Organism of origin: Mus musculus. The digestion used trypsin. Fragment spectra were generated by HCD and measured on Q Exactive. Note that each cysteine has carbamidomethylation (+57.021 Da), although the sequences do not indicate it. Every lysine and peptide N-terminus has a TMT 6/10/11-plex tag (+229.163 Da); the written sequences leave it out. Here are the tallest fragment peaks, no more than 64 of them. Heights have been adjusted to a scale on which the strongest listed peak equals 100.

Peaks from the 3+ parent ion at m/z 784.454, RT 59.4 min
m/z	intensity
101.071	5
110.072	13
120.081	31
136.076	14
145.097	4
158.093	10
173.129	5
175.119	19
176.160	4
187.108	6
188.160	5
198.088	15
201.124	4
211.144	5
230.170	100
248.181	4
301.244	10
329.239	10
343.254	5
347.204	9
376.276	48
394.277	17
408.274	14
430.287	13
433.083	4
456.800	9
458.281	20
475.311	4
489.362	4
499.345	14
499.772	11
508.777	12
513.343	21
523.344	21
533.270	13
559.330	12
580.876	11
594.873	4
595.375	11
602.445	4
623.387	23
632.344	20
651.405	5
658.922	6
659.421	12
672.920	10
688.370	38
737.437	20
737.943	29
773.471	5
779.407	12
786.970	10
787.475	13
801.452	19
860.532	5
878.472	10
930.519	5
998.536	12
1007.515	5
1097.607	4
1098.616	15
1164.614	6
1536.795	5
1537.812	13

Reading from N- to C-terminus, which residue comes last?
Arginine, R.

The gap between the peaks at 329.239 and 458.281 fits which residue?
For a gap of 129.042, the match is glutamate (E), with residue mass 129.043.

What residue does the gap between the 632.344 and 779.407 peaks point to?
The gap comes to 147.063. The residue that fits is phenylalanine (F), residue mass 147.068.

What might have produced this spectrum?
- VEKPLYGVEVFVGETAR	confident

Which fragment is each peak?
120.081 -> imm(F) | 136.076 -> imm(Y) | 158.093 -> y1-NH3 | 175.119 -> y1 | 230.170 -> tag ion | 301.244 -> a1 | 329.239 -> b1 | 347.204 -> y3 | 408.274 -> b3^2 | 430.287 -> a2 | 456.800 -> b4^2 | 458.281 -> b2 | 513.343 -> b5^2 | 533.270 -> y5 | 594.873 -> b6^2 | 623.387 -> b7^2 | 632.344 -> y6 | 672.920 -> b8^2 | 737.437 -> b9^2 | 737.943 -> b9^2+i | 779.407 -> y7 | 786.970 -> b10^2 | 787.475 -> b10^2+i | 878.472 -> y8 | 1007.515 -> y9 | 1536.795 -> y14

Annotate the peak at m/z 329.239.
The signal at m/z 329.239 corresponds to b1, namely the first residue (V), charge 1+.